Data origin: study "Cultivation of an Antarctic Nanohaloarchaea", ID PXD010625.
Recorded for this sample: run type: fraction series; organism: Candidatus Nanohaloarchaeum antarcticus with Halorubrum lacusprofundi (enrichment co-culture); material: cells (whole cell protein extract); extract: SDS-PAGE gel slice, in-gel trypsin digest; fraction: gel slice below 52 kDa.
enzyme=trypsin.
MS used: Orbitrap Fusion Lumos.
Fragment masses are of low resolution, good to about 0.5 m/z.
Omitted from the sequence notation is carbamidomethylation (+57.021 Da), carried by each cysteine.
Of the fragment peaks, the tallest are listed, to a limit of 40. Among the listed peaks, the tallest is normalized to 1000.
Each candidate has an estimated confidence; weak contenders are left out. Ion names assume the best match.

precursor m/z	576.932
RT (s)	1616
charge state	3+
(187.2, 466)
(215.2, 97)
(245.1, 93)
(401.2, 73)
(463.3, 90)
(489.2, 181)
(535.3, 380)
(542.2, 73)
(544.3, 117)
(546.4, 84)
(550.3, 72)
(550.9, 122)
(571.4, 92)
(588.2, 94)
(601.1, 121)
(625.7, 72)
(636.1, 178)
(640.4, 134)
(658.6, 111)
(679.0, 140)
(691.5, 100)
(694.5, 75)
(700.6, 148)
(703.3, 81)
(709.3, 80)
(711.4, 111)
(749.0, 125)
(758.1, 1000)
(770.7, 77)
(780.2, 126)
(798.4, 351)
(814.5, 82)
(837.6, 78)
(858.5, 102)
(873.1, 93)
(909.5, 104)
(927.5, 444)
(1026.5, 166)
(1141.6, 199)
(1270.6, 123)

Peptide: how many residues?
The peptide has 15 residues.

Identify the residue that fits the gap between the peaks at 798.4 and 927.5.
The spacing comes out at 129.1. That corresponds to glutamate (E), residue mass 129.0.

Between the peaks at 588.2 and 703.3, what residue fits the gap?
Gap 115.1: aspartate (D), residue mass 115.0.

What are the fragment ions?
640.4 = y5, 711.4 = y6 +A, 798.4 = y7 +S, 927.5 = y8 +E, 1026.5 = y9 +V, 1141.6 = y10 +D, 1270.6 = y11 +E, 636.1 = y11++, 700.6 = y12++ +E, 758.1 = y13++ +D, 814.5 = y14++ +I, 215.2 = b2 +TI, 588.2 = b5 +DEE, 703.3 = b6 +D, 694.5 = y6-NH3, 691.5 = y12-H2O++, 187.2 = a2

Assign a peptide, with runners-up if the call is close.
TIDEEDVESAYDKSK
Match probability: 0.99

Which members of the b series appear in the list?
b2, b5 and b6.

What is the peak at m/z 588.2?
m/z 588.2 is identified as b5, representing the first 5 residues (TIDEE), charge 1+.

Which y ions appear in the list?
y5, y6, y7, y8, y9, y10, y11, y12, y13 and y14.